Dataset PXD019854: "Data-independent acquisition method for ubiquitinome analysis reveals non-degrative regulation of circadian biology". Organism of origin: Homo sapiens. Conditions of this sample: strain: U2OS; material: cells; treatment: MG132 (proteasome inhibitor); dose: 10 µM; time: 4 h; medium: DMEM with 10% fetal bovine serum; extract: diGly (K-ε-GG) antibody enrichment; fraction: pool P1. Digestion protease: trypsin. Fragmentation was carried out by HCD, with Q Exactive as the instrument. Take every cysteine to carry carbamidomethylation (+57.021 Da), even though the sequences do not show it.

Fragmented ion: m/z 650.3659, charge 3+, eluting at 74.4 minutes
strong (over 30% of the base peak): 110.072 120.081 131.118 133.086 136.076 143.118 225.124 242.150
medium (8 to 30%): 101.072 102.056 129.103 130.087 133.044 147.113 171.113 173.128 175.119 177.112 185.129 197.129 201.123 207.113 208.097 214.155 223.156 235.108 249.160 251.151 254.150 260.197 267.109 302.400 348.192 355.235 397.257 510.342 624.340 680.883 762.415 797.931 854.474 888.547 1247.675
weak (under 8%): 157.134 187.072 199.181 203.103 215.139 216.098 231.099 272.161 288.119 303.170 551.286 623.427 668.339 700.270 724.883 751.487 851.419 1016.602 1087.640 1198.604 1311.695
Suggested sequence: LQLAYICAQHQLIHLK
Conf.: near certain, 99%
Source protein: HAUS augmin-like complex subunit 3 (HAUS3, Q68CZ6); Residues: 265-280; Protein's organism: Homo sapiens; Neutral mass: 1948.076 Da; Order taken from the database: L1-Q2
Peak annotations: imm(Q) = 101.072; imm(H) = 110.072; y1-H2O+ = 129.103; y1-NH3+ = 130.087; imm(C(cam)) = 133.044; imm(Y) = 136.076; y1+ = 147.113; int(LA-CO) = 157.134; int(LA) = 185.129; int(AY-CO) = 207.113; a2+ = 214.155; int(IH-CO) = 223.156; b2-NH3+ = 225.124; int(AY) = 235.108; b2+ = 242.150; int(IH) = 251.151; y2+ = 260.197; int(LAY) = 348.192; b3+ = 355.235; y3+ = 397.257; y4+ = 510.342; y5+ = 623.427; y10++ = 624.340; y11++ = 680.883; y6+ = 751.487; y12++ = 762.415; y13++ = 797.931; y14++ = 854.474; y7+ = 888.547; y8+ = 1016.602; y9+ = 1087.640; b10+ = 1198.604; y10+ = 1247.675